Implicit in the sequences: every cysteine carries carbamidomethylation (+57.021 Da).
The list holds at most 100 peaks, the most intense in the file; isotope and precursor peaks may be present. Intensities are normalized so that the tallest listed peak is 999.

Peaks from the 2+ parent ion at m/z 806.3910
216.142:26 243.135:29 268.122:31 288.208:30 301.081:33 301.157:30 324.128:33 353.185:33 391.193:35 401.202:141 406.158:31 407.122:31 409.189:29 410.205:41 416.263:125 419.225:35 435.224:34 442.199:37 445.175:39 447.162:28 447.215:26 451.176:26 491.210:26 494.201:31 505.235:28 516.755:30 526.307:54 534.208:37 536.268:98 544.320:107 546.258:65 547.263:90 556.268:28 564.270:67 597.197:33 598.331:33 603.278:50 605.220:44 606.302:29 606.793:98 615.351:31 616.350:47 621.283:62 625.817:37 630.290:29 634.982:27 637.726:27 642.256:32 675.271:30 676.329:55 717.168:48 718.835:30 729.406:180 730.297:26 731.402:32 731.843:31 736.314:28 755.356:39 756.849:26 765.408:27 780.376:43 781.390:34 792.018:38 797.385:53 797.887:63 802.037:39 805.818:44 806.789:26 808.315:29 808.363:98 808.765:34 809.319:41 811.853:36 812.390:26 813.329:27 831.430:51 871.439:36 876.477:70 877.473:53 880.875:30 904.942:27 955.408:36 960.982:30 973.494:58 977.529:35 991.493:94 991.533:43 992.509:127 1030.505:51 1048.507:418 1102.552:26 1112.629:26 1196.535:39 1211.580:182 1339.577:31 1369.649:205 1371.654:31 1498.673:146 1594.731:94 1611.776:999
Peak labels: 288.208 (y2 +LR), 416.263 (y3 +Q), 544.320 (y4 +Q), 615.351 (y5 +A), 729.406 (y6 +N), 876.477 (y7 +F), 991.493 (y8 +N[+0.9840]), 1048.507 (y9 +G), 1211.580 (y10 +Y), 606.302 (y10++), 1369.649 (y12 +GT), 1498.673 (y13 +E), 243.135 (b2 +IE), 401.202 (b4 +GT), 564.270 (b5 +Y), 621.283 (b6 +G), 736.314 (b7 +N[+0.9840]), 1196.535 (b11), 526.307 (y4-H2O), 598.331 (y5-NH3), 676.329 (y12-H2O++), 546.258 (b5-H2O), 603.278 (b6-H2O), 536.268 (a5), 797.385 (parent-H2O++), 797.887 (parent-NH3++), 1611.776 (parent), 877.473 (y7 isotope)
Match: IEGTYGN[+0.9840]FNAQQLR
Est. probability: 99%
Close rivals: nothing close
Mods: deamidation on N7; Molecular formula: C70H106N20O24; Monoisotopic mass: 1610.7689 Da; Mass error: -0.9 ppm; Explained intensity: 56%; Bonds covered: 11 of 13; Taxon: Caulobacter vibrioides; Precursor neutral mass: 1610.767 Da

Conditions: Taxon: Caulobacter vibrioides NA1000. Recorded for this sample: strain: NA1000; material: whole cells. Protease for the digest: trypsin. The experiment used timsTOF Pro as its mass spectrometer.